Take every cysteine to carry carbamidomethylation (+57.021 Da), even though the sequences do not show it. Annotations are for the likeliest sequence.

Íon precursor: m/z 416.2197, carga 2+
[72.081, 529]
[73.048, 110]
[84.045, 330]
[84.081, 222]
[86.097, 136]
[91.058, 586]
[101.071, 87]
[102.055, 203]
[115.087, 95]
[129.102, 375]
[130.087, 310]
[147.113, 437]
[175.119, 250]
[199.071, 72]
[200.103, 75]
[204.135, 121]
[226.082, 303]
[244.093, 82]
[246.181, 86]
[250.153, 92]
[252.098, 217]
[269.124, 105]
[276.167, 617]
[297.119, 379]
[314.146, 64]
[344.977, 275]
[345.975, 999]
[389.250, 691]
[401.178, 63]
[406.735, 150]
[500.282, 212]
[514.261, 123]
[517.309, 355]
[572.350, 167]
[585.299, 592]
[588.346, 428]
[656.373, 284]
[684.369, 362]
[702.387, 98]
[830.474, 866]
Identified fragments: 175.119 = y1, 276.167 = y2, 389.250 = y3, 517.309 = y4, 588.346 = y5, 702.387 = y6, 244.093 = b2, 500.282 = y4-NH3, 250.153 = y4-H2O++, 226.082 = b2-H2O, 297.119 = b3-H2O, 102.055 = a1, 314.146 = NAQ internal, 84.045 = immonium E-H2O, 86.097 = immonium L/I, 101.071 = immonium Q
Proposed peptide: ENAQITR (99%)
PTMs: none
Elemental formula: C33H58N12O13
Mass error: +0.3 ppm
Share of listed intensity explained: 37%
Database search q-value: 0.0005
Protein match: Beta-glucosidase (SAMN05444388_104193, A0A1M5MJ24)
Location: 395-401
Protein's organism: Flavobacterium johnsoniae
Neutral mass: 830.425 Da
Residues whose order the peaks leave open: none

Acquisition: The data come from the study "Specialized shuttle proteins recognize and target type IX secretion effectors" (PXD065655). Species sampled: Flavobacterium johnsoniae. The sample: strain: CJ1827 (streptomycin-resistant derivative of ATCC 17061); material: cell lysate; medium: Casitone Yeast Extract (CYE); extract: anti-GFP co-immunoprecipitation after DSSO cross-linking. Proteins were cut into peptides with trypsin. Instrument | Q Exactive Plus. Processing: isotope clusters collapsed and converted to charge 1; other peaks left as measured.